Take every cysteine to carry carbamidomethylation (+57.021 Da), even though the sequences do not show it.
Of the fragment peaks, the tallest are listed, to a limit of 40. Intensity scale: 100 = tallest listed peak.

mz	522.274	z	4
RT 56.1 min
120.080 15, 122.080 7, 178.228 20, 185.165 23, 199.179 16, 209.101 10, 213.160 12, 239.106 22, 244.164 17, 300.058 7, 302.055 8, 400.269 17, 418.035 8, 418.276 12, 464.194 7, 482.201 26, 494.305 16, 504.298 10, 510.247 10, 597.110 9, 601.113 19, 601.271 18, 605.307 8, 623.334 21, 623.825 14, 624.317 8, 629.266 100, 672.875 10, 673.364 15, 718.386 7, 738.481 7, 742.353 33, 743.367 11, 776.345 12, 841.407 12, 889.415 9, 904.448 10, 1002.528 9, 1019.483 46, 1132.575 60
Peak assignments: 120.080: Imm-F, 185.165: internal IV-CO, 209.101: b2, 213.160: internal IV, 244.164: y2, 464.194: b5-H2O, 482.201: b5, 510.247: y9(2+), 601.271: a6, 605.307: y5, 623.334: y11(2+), 629.266: b6, 672.875: y12(2+), 718.386: y6, 742.353: b7, 841.407: b8, 904.448: y8, 1019.483: y9, 1132.575: y10
Top candidate: HATGDFIVIIDADLSHHPK
Chance of being right: 99%
Calculated mass: 2085.0643 Da
Matched intensity: 63%
Cleavages seen: 11 of 18
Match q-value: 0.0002
Observed mass: 2085.067 Da
Stretches of unproven order: H1-A2, T3-D5, A12-D13, S15-H17, P18-K19

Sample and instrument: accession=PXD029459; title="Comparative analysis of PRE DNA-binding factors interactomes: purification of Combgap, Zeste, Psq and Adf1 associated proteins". In terms of species, the sample is from Drosophila melanogaster. Recorded for this sample: strain: S2 cells; material: nuclear extract; extract: immunoprecipitation eluate. Proteins were subjected to digestion with trypsin. The spectra were recorded on Orbitrap Fusion Lumos.